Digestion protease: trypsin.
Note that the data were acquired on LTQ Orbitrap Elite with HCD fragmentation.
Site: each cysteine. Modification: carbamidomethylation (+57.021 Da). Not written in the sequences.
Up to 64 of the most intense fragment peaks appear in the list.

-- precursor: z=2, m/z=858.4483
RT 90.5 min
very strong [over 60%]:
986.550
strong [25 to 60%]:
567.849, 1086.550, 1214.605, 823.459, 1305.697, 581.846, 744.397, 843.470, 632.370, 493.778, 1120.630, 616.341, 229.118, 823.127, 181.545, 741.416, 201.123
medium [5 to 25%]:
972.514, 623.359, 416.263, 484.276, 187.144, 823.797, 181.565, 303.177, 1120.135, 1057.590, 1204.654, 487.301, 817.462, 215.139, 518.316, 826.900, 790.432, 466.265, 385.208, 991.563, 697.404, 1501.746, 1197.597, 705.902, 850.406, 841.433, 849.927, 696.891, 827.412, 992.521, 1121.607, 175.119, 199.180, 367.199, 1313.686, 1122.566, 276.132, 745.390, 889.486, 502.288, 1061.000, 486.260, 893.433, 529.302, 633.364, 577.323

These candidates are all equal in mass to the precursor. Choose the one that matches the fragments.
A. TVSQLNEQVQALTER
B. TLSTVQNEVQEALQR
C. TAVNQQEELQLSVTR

Option B: TLSTVQNEVQEALQR. Compare the matched b and y ions: 3 for A, 14 for B and 1 for C.

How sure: firm, 99%
Fragment annotation: 175.12 is y1; 303.18 is y2; 416.26 is y3; 487.30 is y4; 616.34 is y5; 843.47 is y7; 1086.55 is y9; 1214.61 is y10; 1313.69 is y11; 1501.75 is y13; 215.14 is b2; 502.29 is b5; 744.40 is b7; 972.51 is b9; 1197.60 is y10-NH3; 385.21 is b4-H2O; 484.28 is b5-H2O; 187.14 is a2; 849.93 is parent-NH3 2+